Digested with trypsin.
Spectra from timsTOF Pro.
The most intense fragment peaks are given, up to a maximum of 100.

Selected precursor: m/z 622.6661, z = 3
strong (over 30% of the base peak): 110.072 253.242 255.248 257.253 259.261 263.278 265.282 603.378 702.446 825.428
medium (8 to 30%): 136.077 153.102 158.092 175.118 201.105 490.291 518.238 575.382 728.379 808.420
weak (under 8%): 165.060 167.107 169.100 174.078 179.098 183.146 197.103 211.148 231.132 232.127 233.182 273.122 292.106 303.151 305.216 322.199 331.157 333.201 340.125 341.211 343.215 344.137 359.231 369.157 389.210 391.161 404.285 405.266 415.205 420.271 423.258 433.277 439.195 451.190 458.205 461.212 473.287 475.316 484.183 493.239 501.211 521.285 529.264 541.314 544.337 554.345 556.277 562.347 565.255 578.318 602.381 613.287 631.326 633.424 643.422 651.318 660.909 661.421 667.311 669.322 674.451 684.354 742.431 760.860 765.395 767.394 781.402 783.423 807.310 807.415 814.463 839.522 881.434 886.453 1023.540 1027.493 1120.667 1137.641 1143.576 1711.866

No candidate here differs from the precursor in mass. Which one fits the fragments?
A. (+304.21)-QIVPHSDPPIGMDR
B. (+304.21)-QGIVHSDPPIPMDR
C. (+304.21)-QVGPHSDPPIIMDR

(+304.21)-QGIVHSDPPIPMDR, labeled B. Ion types: b and y; matched: 2 for A, 12 for B and 2 for C.

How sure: 0.99
Peak assignments: 110.072 = imm(H); 158.092 = y1-NH3+; 175.118 = y1+; 273.122 = y2-NH3+; 305.216 = whole tag; 340.125 = int. HSD; 433.277 = b1+; 439.195 = int. VHSD; 490.291 = b2+; 501.211 = y4-NH3+; 518.238 = y4+; 521.285 = b7++; 575.382 = a3+; 603.378 = b3+; 631.326 = y5+; 651.318 = int. PPIPMD; 674.451 = a4+; 702.446 = b4+; 728.379 = y6+; 807.415 = y7-H2O+; 825.428 = y7+; 839.522 = b5+; 1023.540 = b7-H2O+; 1027.493 = y9+